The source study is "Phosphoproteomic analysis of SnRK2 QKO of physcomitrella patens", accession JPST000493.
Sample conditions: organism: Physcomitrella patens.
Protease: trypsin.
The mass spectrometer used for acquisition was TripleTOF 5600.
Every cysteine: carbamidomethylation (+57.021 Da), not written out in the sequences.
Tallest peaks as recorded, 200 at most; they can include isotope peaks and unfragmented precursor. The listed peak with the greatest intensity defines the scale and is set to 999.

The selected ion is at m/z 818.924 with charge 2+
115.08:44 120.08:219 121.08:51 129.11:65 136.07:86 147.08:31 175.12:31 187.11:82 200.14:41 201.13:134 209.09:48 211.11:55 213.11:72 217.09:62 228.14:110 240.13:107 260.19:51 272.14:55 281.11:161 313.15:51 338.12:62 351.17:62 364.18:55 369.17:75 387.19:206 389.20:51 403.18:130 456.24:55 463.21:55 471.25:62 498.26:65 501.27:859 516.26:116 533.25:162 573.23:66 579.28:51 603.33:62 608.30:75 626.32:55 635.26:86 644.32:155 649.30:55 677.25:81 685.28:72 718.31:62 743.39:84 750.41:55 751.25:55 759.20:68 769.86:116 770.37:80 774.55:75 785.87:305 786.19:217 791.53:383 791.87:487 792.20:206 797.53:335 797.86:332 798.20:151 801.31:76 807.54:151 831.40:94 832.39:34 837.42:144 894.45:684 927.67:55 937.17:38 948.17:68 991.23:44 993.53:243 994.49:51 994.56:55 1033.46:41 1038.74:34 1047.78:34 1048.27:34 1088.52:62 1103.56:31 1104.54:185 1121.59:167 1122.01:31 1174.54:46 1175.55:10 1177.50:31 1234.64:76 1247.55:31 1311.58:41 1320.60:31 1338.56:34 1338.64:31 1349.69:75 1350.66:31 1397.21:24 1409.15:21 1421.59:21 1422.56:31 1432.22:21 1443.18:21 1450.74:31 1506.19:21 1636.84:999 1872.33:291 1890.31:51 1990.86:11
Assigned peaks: 1636.84 parent+, 894.45 y8+, 993.53 y9+, 120.08 imm(F), 1104.54 y10-NH3+, 1121.59 y10+, 644.32 b6+, 837.42 y7+, 403.18 b4+, 516.26 b5+, 743.39 b7+, 187.11 b2+, 1234.64 y11+, 1349.69 y12+, 498.26 b5-H2O+, 603.33 y5+, 626.32 b6-H2O+, 750.41 y6+, 456.24 DIQV internal, 121.08 imm(F) iso1, 260.19 y2+, 1103.56 y10-H2O+, 1450.74 y13+
Hits:
* VSTDIQVGSFEDVLK 99%
Mods: none; Formula: C72H117N17O26; Monoisotopic mass: 1635.8356 Da; Bond coverage: 10 of 14; Precursor neutral mass: 1635.833 Da; Residues whose order the peaks leave open: V1-S2, E11-V13, L14-K15